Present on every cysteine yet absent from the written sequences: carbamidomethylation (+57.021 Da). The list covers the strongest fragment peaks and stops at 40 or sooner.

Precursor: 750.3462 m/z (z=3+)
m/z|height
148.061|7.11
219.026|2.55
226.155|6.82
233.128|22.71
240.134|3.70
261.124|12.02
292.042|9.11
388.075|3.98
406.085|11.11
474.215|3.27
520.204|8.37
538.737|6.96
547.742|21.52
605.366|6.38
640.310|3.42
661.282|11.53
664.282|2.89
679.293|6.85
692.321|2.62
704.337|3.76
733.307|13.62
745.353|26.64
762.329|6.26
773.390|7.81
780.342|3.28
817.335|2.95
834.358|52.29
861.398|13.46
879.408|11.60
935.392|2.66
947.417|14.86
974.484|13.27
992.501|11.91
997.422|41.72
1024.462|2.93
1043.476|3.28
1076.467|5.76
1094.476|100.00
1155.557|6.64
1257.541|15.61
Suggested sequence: EEEKYTVIYPYTARDQDE [almost certain, 99%]
Modified residues: none
Calculated mass: 2248.0172 Da
Precursor mass error: -0.2 ppm
Cleavages seen: 9 of 17
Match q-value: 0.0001
Source protein: SH3 and PX domain-containing protein 2B (Sh3pxd2b, A2AAY5)
Position in protein: 222-239
Protein's organism: Mus musculus
Precursor neutral mass: 2248.017 Da
Peak identities: 148.061 y1+, 733.307 y6+, 834.358 y7+, 997.422 y8+, 1094.476 y9+, 547.742 y9++, 1257.541 y10+, 679.293 b5+, 780.342 b6+, 879.408 b7+, 992.501 b8+, 1155.557 b9+, 817.335 y7-NH3+, 1076.467 y9-H2O+, 538.737 y9-H2O++, 661.282 b5-H2O+, 762.329 b6-H2O+, 861.398 b7-H2O+, 974.484 b8-H2O+, 233.128 YP-CO internal, 261.124 YP internal, 704.337 PYTARD internal

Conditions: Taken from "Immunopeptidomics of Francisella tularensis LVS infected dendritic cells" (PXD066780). Note that the peptides were measured with no protease digestion. MS/MS acquired on Q Exactive.